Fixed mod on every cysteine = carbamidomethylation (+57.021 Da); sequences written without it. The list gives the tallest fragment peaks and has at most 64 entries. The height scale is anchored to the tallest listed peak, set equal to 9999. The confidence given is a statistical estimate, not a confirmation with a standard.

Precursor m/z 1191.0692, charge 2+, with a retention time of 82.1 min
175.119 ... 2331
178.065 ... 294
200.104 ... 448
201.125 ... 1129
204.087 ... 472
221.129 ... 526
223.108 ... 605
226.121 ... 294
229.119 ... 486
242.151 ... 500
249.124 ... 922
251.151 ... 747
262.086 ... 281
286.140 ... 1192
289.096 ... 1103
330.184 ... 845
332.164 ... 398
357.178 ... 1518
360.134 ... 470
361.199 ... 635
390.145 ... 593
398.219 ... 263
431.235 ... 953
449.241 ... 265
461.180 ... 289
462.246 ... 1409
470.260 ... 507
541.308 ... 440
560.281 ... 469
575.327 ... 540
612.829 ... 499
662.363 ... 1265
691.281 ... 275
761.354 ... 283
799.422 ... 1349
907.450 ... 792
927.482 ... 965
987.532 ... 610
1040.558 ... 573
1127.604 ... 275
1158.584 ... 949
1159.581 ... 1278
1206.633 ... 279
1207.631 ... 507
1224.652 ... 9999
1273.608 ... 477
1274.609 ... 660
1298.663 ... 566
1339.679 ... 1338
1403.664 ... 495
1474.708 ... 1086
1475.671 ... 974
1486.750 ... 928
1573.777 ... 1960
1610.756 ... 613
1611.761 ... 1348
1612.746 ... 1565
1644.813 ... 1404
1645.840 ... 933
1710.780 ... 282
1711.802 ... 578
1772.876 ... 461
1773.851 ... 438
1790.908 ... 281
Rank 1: VTFTCQASFDPSLQHSITWR, near certain, 99%
Modifications: only the fixed ones
Chemical formula: C106H157N29O32S
Calculated mass: 2380.1270 Da
Error: -1.3 ppm
Cleavages seen: 17 of 19
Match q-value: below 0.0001
Taxon: Felis catus
Measured neutral mass: 2380.124 Da
Assignments: 175.119: y1 | 200.104: int QA | 201.125: b2 | 221.129: int TF-CO | 242.151: int LQ | 249.124: int TF | 262.086: int TC | 289.096: int CQ | 330.184: b3-H2O | 360.134: int CQA | 361.199: y2 | 390.145: int TCQ | 449.241: b4 | 461.180: int TCQA | 462.246: y3 | 575.327: y4 | 612.829: y10^2 | 662.363: y5 | 799.422: y6 | 927.482: y7 | 1040.558: y8 | 1127.604: y9 | 1206.633: y10-H2O | 1207.631: y10-NH3 | 1224.652: y10 | 1339.679: y11 | 1486.750: y12 | 1573.777: y13 | 1644.813: y14 | 1772.876: y15

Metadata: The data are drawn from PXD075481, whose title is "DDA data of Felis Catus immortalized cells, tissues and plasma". The sample under study is from Felis catus. The sample: material: brain tissue; health: healthy. The digestion used trypsin. MS instrument: Q Exactive HF | fragmentation: HCD.